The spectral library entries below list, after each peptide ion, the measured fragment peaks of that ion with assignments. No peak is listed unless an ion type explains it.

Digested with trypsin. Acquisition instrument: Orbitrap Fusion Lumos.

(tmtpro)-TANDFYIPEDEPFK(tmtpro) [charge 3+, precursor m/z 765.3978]
120.081	284	imm F
136.075	370	imm Y
227.102	162	int PE
245.076	35	int ED
305.214	100	cleaved tag
342.129	364	int PED
348.224	167	y3 2+
406.261	115	b1
451.320	486	y1
471.171	280	int PEDE
477.299	94	b2
581.365	53	y2-NH3
583.306	116	y7 2+
591.341	94	b3
598.387	243	y2
695.440	999	y3
706.368	927	b4
806.472	91	y4-H2O
824.481	90	y4
852.433	31	y11 2+
853.436	776	b5
939.509	151	y5
988.505	193	a6
1016.499	705	b6
1101.584	34	a7
1129.583	197	b7
1147.584	28	y7-H2O
1165.604	307	y7
Confidence in the match: near certain, 99%

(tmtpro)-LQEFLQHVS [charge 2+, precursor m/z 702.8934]
110.071	665	imm H
120.081	186	imm F
209.139	113	int HV-CO
237.134	189	int HV
242.149	37	int LQ
266.124	38	int QH
305.214	60	cleaved tag
342.176	291	y3
365.193	49	int QHV
379.207	30	int LQH
390.302	70	a1
418.297	191	b1
452.225	34	y4-H2O
453.208	40	y4-NH3
546.356	178	b2
591.832	53	b7-H2O 2+
600.836	238	b7 2+
647.403	35	a3
650.372	82	b8 2+
675.399	688	b3
730.385	35	y6
794.471	133	a4
822.465	834	b4
907.555	83	a5
935.550	708	b5
1035.615	135	a6
1063.608	999	b6
Confidence in the match: near certain, 99%